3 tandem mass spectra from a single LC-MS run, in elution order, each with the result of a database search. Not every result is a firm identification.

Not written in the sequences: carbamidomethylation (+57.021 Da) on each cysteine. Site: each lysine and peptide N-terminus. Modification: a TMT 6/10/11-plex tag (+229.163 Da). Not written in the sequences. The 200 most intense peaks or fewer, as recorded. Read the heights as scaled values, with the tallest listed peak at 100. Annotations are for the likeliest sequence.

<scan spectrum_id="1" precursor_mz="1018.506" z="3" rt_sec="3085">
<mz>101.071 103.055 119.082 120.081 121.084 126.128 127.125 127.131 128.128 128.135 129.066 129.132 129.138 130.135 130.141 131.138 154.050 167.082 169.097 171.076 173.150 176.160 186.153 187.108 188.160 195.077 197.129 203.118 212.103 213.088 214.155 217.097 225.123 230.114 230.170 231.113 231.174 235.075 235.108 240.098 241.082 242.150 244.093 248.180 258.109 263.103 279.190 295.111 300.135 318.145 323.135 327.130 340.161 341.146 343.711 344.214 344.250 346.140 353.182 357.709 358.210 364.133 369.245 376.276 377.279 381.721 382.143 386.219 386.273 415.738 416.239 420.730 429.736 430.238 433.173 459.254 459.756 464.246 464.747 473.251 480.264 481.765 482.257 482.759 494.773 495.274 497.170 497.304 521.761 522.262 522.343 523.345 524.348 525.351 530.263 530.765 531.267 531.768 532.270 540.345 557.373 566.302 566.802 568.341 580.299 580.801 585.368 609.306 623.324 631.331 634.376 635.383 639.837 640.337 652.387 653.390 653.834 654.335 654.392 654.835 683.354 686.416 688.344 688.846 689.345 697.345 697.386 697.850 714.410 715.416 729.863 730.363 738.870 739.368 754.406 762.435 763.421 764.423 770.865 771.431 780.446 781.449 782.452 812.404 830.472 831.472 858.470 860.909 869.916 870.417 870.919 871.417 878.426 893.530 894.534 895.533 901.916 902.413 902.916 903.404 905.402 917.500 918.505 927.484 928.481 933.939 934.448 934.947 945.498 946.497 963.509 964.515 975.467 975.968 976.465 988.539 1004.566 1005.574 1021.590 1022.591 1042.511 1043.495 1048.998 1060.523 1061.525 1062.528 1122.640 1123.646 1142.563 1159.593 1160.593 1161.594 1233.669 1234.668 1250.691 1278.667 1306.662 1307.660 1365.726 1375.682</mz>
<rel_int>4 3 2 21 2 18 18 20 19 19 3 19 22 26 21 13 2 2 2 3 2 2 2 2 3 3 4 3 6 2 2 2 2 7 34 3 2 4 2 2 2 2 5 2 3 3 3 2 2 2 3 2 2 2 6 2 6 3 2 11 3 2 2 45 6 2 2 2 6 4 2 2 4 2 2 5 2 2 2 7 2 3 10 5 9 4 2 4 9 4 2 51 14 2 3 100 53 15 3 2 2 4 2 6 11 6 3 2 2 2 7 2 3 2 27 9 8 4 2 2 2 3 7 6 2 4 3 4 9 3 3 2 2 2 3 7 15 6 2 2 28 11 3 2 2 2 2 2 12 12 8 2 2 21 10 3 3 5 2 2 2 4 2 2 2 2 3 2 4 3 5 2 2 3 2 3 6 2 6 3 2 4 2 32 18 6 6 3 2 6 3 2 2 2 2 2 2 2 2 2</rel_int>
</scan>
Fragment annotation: no assignments
Top hit: unknown

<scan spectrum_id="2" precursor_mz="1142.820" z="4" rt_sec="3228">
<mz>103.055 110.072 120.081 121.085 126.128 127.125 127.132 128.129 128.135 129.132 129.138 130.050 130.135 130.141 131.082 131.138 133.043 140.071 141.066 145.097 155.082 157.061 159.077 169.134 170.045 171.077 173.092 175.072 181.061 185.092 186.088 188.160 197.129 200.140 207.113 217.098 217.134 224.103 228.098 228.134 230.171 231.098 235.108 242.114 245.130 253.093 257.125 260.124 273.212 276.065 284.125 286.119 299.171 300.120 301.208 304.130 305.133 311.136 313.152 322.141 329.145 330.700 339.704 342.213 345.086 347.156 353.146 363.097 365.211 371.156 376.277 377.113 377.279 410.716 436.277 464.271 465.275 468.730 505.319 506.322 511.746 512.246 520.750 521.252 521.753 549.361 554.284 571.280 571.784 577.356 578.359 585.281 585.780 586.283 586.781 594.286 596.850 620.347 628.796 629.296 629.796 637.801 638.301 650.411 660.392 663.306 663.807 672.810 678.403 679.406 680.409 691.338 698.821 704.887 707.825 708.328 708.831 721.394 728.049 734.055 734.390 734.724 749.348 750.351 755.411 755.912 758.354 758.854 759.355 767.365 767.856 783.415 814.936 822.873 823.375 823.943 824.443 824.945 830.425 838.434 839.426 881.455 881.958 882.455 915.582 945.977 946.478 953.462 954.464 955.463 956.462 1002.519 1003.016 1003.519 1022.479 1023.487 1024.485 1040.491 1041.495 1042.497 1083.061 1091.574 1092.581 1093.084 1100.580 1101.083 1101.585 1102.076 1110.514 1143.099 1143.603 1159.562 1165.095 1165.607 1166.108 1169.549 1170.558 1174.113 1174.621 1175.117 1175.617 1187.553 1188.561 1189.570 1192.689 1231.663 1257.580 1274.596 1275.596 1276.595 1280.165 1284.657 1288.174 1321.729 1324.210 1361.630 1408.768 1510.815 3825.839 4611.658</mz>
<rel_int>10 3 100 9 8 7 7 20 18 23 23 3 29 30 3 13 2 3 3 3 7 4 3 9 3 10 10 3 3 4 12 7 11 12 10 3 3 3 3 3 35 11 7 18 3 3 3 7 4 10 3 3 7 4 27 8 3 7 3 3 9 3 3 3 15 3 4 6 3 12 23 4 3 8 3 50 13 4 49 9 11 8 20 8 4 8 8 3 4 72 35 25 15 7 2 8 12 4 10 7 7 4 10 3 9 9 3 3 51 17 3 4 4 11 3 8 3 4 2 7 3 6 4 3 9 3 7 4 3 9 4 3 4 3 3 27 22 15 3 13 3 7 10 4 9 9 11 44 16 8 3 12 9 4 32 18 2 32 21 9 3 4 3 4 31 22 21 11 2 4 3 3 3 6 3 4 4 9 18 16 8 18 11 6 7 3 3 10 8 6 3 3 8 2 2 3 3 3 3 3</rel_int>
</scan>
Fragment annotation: y1 376.277 | y2 505.319 | y3 620.347 | y4 721.394 | y6 1192.689 | y6++ 596.850 | y7 1321.729 | y8 1408.768 | y8++ 704.887 | y9++ 755.411 | y10++ 823.943 | y11++ 881.455 | y12++ 945.977 | y13++ 1002.519 | y15++ 1100.580 | y15+++ 734.055 | y16++ 1174.113 | b1 301.208 | b2 464.271 | b3 577.356 | b4 678.403 | b5 838.434 | b6 953.462 | b7 1040.491 | b8 1187.553 | b9 1274.596 | b10 1361.630 | y10-H2O++ 814.936 | y15-H2O++ 1091.574 | y16-NH3++ 1165.607 | b4-H2O 660.392 | b7-H2O 1022.479 | b8-H2O 1169.549 | a1 273.212 | a2 436.277 | a3 549.361 | a4 650.411 | a8 1159.562 | internal-SA-CO 131.082 | internal-SA-H2O 141.066 | internal-AT-CO 145.097 | internal-AT-H2O 155.082 | internal-SS-H2O 157.061 | internal-SA 159.077 | internal-PV-CO 169.134 | internal-AT 173.092 | internal-SS 175.072 | internal-AN 186.088 | internal-PV 197.129 | internal-NI-CO 200.140 | internal-SF-CO 207.113 | internal-SF-H2O 217.098 | internal-FP-CO 217.134 | internal-NI 228.134 | internal-TE 231.098 | internal-SF 235.108 | internal-SAT-H2O 242.114 | internal-FP 245.130 | internal-DH 253.093 | internal-AAN 257.125 | internal-SAT 260.124 | internal-CD 276.065 | internal-ANI 299.171 | internal-SFS-H2O 304.130 | internal-SFS 322.141 | internal-CDS-H2O 345.086 | internal-SSAT 347.156 | internal-CDS 363.097 | internal-TCD 377.113 | internal-PVLED 554.284 | internal-PVLEDH 691.338 | imm(H) 110.072 | imm(F) 120.081 | imm(C(cam)) 133.043 | whole tag 230.171 | reporter 126.128 | reporter 127.125 | reporter 127.132 | reporter 128.129 | reporter 128.135 | reporter 129.132 | reporter 129.138 | reporter 130.135 | reporter 130.141 | reporter 131.138 | imm(F) M+1 121.085 | internal-SFS-H2O M+1 305.133 | y1 M+1 377.279 | b2 M+1 465.275 | y2 M+1 506.322 | b3 M+1 578.359 | b4 M+1 679.406 | b4 M+2 680.409 | y15+++ M+1 734.390 | y15+++ M+2 734.724 | y9++ M+1 755.912 | y10++ M+1 824.443 | y10++ M+2 824.945 | y11++ M+1 881.958 | y11++ M+2 882.455 | y12++ M+1 946.478 | b6 M+1 954.464 | b6 M+2 955.463 | b6 M+3 956.462 | y13++ M+1 1003.016 | y13++ M+2 1003.519 | b7-H2O M+1 1023.487 | b7-H2O M+2 1024.485 | b7 M+1 1041.495 | b7 M+2 1042.497 | y15++ M+1 1101.083 | y15++ M+2 1101.585 | y16-NH3++ M+1 1166.108 | b8-H2O M+1 1170.558 | y16++ M+1 1174.621 | y16++ M+2 1175.117 | y16++ M+3 1175.617 | b8 M+1 1188.561 | b8 M+2 1189.570 | b9 M+1 1275.596 | b9 M+2 1276.595
Top hit: AYITCDSFSSATESTAANIFPVLEDHTSENKTDEK via the M+2 peak - good, 90%; else AYITCDSFSSATESTAAN[Deamidated]IFPVLEDHTSENKTDEK via the M+1 peak - speculative, 10%
Either deamidation, or the instrument picked a heavier isotope.

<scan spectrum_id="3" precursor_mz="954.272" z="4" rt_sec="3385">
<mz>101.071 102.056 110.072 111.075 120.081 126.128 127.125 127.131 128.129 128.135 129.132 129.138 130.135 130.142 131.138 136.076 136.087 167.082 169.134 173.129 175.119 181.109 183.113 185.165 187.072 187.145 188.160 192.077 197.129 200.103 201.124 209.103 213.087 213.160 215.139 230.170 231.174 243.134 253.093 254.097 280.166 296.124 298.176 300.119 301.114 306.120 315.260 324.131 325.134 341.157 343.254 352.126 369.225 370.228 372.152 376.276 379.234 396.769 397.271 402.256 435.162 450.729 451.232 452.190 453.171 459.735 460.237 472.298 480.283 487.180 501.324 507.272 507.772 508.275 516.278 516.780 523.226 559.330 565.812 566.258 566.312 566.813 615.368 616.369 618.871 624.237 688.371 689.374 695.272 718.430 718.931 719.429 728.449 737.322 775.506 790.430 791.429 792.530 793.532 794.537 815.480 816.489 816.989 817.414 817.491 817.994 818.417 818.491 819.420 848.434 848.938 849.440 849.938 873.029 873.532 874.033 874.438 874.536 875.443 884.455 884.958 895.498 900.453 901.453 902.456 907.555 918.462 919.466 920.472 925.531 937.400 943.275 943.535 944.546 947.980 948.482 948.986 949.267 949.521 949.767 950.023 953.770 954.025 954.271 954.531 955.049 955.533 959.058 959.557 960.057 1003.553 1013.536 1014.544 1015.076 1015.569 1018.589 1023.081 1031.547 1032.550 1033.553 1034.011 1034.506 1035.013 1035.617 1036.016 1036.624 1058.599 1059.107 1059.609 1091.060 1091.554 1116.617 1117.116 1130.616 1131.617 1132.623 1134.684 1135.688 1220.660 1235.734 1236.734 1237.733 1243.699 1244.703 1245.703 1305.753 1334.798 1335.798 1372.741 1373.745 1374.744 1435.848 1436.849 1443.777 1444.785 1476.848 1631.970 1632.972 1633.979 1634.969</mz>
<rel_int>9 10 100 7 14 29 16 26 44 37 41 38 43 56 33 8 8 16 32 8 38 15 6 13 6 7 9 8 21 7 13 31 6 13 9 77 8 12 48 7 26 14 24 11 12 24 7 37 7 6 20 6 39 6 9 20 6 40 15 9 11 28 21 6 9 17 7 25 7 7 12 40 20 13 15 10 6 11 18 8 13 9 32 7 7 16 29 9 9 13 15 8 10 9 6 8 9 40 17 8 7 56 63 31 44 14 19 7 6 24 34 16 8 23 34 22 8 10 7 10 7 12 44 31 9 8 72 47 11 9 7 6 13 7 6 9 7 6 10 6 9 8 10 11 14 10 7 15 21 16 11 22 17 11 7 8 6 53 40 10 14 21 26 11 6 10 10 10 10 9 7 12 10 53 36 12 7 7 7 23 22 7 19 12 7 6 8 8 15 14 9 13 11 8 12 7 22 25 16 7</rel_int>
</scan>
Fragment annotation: y1 175.119 | y4 792.530 | y4++ 396.769 | y5 907.555 | y6 1035.617 | y7 1134.684 | y8 1235.734 | y9 1334.798 | y10 1435.848 | y10++ 718.430 | y12 1631.970 | y12++ 816.489 | y13++ 873.029 | y15++ 959.058 | y16++ 1023.081 | y17++ 1058.599 | b1 343.254 | b2 472.298 | b3 559.330 | b4 688.371 | b5 817.414 | b6 918.462 | b7 1031.547 | b8 1130.616 | b9 1243.699 | b10 1372.741 | b11 1443.777 | b13++ 848.434 | b15++ 947.980 | b17++ 1034.011 | y4-NH3 775.506 | y6-NH3 1018.589 | b6-H2O 900.453 | b7-H2O 1013.536 | a1 315.260 | a7 1003.553 | p-NH3++++ 949.267 | internal-PV-CO 169.134 | internal-VT-CO 173.129 | internal-AH-CO 181.109 | internal-VT-H2O 183.113 | internal-IV-CO 185.165 | internal-DA 187.072 | internal-TI-CO 187.145 | internal-PV 197.129 | internal-AQ 200.103 | internal-VT 201.124 | internal-AH 209.103 | internal-IV 213.160 | internal-TI 215.139 | internal-LE 243.134 | internal-HD 253.093 | internal-PVT-H2O 280.166 | internal-PVT 298.176 | internal-QGD 301.114 | internal-AHD 324.131 | internal-DAQG 372.152 | internal-LEAH 451.232 | internal-HDAQ 452.190 | internal-EAHD 453.171 | imm(Q) 101.071 | imm(E) 102.056 | imm(H) 110.072 | imm(F) 120.081 | whole tag 230.170 | reporter 126.128 | reporter 127.125 | reporter 127.131 | reporter 128.129 | reporter 128.135 | reporter 129.132 | reporter 129.138 | reporter 130.135 | reporter 130.142 | reporter 131.138 | imm(H) M+1 111.075 | whole tag M+1 231.174 | internal-HD M+1 254.097 | internal-AHD M+1 325.134 | y4++ M+1 397.271 | b4 M+1 689.374 | y10++ M+1 718.931 | y10++ M+2 719.429 | y4 M+1 793.532 | y4 M+2 794.537 | y12++ M+1 816.989 | y12++ M+2 817.491 | y12++ M+3 817.994 | b5 M+1 818.417 | b5 M+2 819.420 | b13++ M+1 848.938 | b13++ M+2 849.440 | b13++ M+3 849.938 | y13++ M+1 873.532 | y13++ M+2 874.033 | y13++ M+3 874.536 | b6-H2O M+1 901.453 | b6-H2O M+2 902.456 | b6 M+1 919.466 | b6 M+2 920.472 | b15++ M+1 948.482 | b15++ M+2 948.986 | p-NH3++++ M+1 949.521 | p-NH3++++ M+2 949.767 | p-NH3++++ M+3 950.023 | y15++ M+1 959.557 | y15++ M+2 960.057 | b7-H2O M+1 1014.544 | b7 M+1 1032.550 | b7 M+2 1033.553 | b17++ M+1 1034.506 | b17++ M+2 1035.013 | y6 M+1 1036.624 | y17++ M+1 1059.107 | y17++ M+2 1059.609 | b8 M+1 1131.617 | b8 M+2 1132.623 | y7 M+1 1135.688 | y8 M+1 1236.734 | y8 M+2 1237.733 | b9 M+1 1244.703 | b9 M+2 1245.703 | y9 M+1 1335.798 | b10 M+1 1373.745 | b10 M+2 1374.744 | y10 M+1 1436.849 | b11 M+1 1444.785 | y12 M+1 1632.972 | y12 M+2 1633.979 | y12 M+3 1634.969
Top hit: LESEETIVLEAHDAQGDIPVTVTVQDFLKR via the M+3 peak - good, 95%

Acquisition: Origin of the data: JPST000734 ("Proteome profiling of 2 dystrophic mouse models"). Source organism: Mus musculus. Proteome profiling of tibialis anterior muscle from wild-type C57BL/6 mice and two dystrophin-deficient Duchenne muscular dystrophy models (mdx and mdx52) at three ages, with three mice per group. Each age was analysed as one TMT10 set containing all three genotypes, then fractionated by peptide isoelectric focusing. Sample conditions: strain: C57BL/6 background; material: tibialis anterior muscle; health: mixed: healthy and Duchenne muscular dystrophy models; time: 80 weeks of age; multiplexed genotypes: wild type, mdx, mdx52 (3 mice each); fraction: IEF fraction 27. Proteolytic enzyme: trypsin. The instrument was Q Exactive, and the fragmentation method was HCD.